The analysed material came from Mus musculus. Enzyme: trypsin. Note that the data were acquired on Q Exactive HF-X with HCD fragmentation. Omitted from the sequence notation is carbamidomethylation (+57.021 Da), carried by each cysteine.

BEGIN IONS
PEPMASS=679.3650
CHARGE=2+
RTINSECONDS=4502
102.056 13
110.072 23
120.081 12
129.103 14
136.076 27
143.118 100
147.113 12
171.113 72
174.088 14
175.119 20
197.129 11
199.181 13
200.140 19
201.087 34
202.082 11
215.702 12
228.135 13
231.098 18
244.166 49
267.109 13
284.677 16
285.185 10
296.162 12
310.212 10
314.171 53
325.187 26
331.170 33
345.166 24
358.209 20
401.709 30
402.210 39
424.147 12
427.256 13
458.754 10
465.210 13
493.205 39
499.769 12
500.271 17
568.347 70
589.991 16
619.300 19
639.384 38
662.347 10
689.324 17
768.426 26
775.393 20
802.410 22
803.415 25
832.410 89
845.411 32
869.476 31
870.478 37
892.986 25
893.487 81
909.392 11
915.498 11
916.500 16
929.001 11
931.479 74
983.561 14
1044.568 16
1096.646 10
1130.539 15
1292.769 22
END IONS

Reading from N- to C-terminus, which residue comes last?
Arginine (R)

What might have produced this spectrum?
EALIVGGVGCNLR (confidence 99%)

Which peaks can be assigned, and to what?
832.410	y8
931.479	y9
314.171	b3
201.087	b2
775.393	y7
175.119	y1
619.300	y5
1044.568	y10
102.056	a1
427.256	b4
296.162	b3-H2O

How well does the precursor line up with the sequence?
From the calculated m/z, 679.3665, an error of -2.2 ppm follows.